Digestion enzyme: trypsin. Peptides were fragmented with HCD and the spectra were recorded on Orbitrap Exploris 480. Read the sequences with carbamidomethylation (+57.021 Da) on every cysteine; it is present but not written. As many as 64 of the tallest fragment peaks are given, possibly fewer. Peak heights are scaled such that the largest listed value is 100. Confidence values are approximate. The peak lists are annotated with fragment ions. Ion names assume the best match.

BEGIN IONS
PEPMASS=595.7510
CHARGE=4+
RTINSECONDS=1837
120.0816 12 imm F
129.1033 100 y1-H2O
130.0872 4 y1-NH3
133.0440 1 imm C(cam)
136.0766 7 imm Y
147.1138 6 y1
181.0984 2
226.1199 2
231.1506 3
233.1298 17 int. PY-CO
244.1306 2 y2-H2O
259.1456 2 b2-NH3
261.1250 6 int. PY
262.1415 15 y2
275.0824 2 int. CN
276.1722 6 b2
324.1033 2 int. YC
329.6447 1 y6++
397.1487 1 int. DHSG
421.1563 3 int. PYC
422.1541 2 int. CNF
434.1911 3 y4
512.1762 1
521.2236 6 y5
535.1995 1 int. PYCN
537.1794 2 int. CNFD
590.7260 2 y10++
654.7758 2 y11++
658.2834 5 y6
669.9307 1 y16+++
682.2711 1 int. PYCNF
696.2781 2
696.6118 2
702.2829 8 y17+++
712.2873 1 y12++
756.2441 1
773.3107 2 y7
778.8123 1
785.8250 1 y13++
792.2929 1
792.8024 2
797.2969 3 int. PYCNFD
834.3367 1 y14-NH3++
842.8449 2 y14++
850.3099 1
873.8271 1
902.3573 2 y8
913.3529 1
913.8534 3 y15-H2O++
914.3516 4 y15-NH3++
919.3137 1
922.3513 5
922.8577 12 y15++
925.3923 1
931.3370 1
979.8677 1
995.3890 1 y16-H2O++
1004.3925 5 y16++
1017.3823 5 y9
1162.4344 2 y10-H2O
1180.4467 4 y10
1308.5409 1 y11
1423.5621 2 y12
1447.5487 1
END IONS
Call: FKPYCNFDKYDEDHSGDDK
P(correct): 0.99
Chemical formula: C104H142N26O37S; Error: -0.0 ppm; Cleavages seen: 16 of 18; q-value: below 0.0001; Precursor neutral mass: 2378.975 Da